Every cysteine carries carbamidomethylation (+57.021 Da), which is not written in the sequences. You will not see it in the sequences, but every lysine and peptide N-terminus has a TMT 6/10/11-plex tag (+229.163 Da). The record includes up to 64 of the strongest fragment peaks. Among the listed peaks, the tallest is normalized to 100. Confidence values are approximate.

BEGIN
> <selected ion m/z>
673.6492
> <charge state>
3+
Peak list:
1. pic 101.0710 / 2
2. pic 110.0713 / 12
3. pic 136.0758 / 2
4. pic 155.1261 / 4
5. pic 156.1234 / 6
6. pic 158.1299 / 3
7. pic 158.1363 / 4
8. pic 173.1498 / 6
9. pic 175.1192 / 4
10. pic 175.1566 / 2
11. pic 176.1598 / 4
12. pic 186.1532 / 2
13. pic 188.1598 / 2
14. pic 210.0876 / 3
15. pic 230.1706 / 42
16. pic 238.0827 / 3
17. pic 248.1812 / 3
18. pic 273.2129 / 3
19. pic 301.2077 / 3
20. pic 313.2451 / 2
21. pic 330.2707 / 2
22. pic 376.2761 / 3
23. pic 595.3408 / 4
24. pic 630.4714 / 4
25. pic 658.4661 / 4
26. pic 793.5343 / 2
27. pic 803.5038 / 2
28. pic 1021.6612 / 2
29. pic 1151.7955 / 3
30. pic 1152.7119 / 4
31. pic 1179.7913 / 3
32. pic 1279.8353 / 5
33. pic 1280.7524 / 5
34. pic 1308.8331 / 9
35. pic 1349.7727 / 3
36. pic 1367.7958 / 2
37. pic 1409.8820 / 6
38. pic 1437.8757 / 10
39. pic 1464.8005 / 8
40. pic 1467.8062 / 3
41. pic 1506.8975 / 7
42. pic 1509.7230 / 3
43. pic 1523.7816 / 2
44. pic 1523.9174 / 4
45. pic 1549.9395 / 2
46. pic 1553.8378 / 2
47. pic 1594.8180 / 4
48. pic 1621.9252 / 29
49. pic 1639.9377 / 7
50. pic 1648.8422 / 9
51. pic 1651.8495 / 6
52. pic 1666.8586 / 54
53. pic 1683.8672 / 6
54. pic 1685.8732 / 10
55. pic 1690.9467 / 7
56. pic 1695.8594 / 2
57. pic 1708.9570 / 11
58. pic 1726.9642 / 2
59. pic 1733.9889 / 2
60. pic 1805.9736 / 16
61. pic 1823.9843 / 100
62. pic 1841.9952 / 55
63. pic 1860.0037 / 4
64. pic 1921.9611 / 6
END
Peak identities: 301.21 -> b1; 658.47 -> b2; 803.50 -> b3-H2O; 273.21 -> a1; 630.47 -> a2; 793.53 -> a3; 136.08 -> imm Y; 230.17 -> tag ion
Likeliest peptide: AKYKEES[Phospho]DS[Phospho]D - 0.40; or AKY[Phospho]KEES[Phospho]DSD - 0.10; or AKY[Phospho]KEESDS[Phospho]D - 0.10; or anything else - 0.40
The doubt is over which residue is modified.

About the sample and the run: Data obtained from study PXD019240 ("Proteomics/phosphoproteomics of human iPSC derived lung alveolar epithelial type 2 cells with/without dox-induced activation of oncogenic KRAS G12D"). organism=Homo sapiens. The sample: strain: iPSC line with NKX2-1 GFP and SFTPC tdTomato reporters; material: iPSC-derived alveolar epithelial type 2 cells; genotype: doxycycline-inducible KRAS G12D in AAVS1; extract: phosphopeptide enrichment; tmt mix: doxycycline vs vehicle. enzyme=trypsin. Instrument for these spectra: Q Exactive HF-X. Multiply charged fragments may be listed at their singly charged m/z, since the data were charge-deconvoluted.